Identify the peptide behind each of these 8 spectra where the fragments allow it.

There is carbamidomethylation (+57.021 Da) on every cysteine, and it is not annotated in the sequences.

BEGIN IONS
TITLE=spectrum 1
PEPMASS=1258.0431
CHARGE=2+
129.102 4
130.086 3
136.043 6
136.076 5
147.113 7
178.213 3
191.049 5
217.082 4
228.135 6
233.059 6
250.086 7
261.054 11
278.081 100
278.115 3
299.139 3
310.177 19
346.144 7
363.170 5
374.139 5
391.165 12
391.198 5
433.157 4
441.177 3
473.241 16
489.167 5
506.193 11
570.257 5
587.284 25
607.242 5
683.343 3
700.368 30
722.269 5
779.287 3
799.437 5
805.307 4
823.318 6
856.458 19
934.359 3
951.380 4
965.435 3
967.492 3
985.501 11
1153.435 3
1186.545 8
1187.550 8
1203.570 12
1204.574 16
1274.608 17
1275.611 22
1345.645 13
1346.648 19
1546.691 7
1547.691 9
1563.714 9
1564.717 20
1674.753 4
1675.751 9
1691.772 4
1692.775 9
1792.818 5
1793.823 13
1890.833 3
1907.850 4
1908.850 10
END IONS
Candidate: unknown

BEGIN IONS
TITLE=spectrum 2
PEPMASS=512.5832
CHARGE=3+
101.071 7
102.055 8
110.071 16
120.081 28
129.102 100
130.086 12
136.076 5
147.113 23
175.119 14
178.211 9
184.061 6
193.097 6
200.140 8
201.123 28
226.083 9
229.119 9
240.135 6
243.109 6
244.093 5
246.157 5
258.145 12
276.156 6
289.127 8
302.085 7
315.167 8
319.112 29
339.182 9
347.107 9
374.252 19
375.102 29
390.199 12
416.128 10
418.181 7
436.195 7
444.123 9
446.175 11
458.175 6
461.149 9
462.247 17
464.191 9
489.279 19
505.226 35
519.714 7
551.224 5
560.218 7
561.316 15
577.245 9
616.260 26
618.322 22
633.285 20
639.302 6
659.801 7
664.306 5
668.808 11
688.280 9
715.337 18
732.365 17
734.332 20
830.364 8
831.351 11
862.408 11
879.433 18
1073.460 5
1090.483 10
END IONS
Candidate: unassigned

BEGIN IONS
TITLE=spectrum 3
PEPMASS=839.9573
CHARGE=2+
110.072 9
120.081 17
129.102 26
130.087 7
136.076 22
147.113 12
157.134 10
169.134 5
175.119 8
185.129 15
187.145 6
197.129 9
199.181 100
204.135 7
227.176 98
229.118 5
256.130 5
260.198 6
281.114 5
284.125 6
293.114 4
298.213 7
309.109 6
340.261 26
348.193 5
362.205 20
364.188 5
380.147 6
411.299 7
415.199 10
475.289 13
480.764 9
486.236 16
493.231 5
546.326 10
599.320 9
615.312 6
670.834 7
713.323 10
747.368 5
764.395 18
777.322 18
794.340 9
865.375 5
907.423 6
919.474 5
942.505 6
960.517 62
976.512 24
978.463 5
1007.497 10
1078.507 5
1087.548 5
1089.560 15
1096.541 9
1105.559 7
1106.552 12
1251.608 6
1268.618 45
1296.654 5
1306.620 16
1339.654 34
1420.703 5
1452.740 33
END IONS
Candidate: none found

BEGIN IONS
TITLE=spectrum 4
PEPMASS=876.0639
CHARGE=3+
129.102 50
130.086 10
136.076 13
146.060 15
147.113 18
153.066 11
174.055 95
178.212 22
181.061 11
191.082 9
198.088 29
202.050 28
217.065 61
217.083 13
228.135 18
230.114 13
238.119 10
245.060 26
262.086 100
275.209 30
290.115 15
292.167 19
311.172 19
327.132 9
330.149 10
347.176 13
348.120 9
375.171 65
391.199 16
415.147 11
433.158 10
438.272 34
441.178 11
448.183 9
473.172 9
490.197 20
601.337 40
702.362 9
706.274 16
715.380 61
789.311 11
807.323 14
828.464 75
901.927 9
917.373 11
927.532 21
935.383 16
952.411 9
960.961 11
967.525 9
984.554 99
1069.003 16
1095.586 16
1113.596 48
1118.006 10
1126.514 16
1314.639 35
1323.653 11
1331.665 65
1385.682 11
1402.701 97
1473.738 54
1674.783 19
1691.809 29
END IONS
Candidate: unassigned

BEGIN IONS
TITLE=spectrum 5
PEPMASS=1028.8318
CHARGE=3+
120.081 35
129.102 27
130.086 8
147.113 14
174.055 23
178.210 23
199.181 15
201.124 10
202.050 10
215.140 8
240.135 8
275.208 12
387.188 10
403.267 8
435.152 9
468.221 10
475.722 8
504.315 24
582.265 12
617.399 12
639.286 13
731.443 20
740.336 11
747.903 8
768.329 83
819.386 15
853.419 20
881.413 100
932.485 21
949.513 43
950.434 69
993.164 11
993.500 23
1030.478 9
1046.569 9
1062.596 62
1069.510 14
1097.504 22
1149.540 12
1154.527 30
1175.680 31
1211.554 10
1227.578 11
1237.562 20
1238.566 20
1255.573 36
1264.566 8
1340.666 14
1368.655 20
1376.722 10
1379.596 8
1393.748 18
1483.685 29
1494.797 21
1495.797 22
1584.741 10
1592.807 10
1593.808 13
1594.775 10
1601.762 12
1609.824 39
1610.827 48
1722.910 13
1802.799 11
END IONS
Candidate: unknown

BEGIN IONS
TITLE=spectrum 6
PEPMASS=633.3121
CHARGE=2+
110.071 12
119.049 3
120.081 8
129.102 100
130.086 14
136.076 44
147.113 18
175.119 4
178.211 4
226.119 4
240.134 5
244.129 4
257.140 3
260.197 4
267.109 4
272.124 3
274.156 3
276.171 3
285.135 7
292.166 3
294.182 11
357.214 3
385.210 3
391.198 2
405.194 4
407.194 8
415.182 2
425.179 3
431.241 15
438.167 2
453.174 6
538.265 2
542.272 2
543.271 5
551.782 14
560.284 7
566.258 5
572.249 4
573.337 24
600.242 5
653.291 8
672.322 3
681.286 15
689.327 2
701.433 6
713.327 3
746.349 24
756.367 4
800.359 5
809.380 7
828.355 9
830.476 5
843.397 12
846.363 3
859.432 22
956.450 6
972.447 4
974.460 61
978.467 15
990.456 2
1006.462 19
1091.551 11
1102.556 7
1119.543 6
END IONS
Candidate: YKDLY(ph)VSGLK
Confidence in the match: secure
Modifications: phosphorylation on Y5
Order not fixed by the main ion series: Y5-G8
Peak identities: {"147.113": "y(1)", "260.197": "y(2)", "746.349": "y(6)", "859.432": "y(7)", "974.460": "y(8)", "1102.556": "y(9)", "551.782": "y(9)++", "292.166": "b(2)", "407.194": "b(3)", "129.102": "y(1)-H2O", "130.086": "y(1)-NH3", "956.450": "y(8)-H2O", "543.271": "y(9)-NH3++", "274.156": "b(2)-H2O", "244.129": "internal-KD", "357.214": "internal-KDL", "600.242": "internal-KDLY(ph)", "136.076": "immonium Y"}

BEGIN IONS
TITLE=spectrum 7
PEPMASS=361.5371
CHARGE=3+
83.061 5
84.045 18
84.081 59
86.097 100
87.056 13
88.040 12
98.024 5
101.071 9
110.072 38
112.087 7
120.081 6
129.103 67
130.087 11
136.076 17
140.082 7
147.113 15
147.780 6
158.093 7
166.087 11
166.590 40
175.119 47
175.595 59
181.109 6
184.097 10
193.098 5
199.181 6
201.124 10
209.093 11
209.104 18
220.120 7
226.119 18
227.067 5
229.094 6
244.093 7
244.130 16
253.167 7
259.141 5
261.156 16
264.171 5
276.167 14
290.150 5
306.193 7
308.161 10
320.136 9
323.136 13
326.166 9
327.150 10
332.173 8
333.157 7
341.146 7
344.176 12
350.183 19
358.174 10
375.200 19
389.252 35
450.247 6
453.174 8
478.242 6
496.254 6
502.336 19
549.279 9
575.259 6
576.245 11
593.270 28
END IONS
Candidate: KATLS(ph)ILTR
Confidence in the match: uncertain
Close rivals: KAT(ph)LSILTR [uncertain]
Peak identities, assuming the first: {"175.119": "y(1)", "276.167": "y(2)", "389.252": "y(3)", "502.336": "y(4)", "158.093": "y(1)-NH3", "259.141": "y(2)-NH3", "326.166": "y(5)-H2O++", "453.174": "internal-ATLS(ph)", "84.081": "immonium K-NH3", "86.097": "immonium L/I", "112.087": "immonium R-NH3"}

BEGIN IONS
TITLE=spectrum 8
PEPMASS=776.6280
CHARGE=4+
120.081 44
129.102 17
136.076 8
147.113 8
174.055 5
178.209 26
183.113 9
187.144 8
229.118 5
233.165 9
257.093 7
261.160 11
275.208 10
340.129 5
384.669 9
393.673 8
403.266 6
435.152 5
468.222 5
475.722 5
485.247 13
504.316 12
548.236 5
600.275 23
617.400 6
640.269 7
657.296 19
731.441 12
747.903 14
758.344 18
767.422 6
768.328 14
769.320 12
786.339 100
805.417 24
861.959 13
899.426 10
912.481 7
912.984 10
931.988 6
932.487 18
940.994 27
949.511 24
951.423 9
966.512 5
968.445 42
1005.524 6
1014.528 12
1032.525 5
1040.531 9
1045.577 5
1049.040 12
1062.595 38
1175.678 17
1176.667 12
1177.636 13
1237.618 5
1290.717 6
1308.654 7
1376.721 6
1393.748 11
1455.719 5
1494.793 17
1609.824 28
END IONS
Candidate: none found

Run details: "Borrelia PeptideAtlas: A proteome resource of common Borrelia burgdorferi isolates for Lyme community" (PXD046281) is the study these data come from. The specimen is from Borreliella burgdorferi. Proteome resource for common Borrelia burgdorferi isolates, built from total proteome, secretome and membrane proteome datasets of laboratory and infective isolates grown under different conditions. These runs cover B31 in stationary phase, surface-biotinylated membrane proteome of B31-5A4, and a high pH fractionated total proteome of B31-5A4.